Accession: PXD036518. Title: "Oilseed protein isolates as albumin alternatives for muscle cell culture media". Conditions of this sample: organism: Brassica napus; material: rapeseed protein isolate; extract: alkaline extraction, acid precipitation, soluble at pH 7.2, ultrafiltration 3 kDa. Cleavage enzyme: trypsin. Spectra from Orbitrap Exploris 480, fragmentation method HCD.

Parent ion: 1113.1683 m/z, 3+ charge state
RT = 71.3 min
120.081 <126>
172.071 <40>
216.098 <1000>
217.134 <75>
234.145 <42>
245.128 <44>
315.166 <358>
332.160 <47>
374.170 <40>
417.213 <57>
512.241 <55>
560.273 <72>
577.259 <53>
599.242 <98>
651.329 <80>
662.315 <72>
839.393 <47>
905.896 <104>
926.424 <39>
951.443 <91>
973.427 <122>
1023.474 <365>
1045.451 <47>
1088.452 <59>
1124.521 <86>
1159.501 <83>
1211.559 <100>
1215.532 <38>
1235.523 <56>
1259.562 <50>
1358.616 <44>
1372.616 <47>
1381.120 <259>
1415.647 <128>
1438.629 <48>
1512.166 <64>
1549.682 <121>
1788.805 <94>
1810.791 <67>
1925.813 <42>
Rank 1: TNVFDPFSLDLYDPFEGFSTPSGMTNTTSK with a sodium ion in place of a proton (+21.982 Da) (unlocalised)
Assignment confidence: strong, 90%
Not ruled out: -
Protein: (rape) hypothetical protein (DARMORV10_C03P70550.1, A0A816IQ34); Protein positions: 13-42; Taxon: Brassica napus; Neutral mass: 3336.483 Da
Ions assigned: 234.145 y2, 651.329 y6, 839.393 y8, 926.424 y9, 1023.474 y10, 512.241 y10(2+), 1124.521 y11, 1211.559 y12, 1358.616 y13, 1415.647 y14, 1788.805 y17, 1925.813 y18, 1215.532 y22(2+), 1381.120 y25(2+), 1438.629 y26(2+), 1512.166 y27(2+), 216.098 b2, 315.166 b3, 577.259 b5, 1549.682 b13, 1372.616 y25-NH3(2+), 217.134 internal PF-CO, 245.128 internal PF, 332.160 internal PFS, 374.170 internal PFE, 560.273 internal PFSLD, 120.081 Imm-F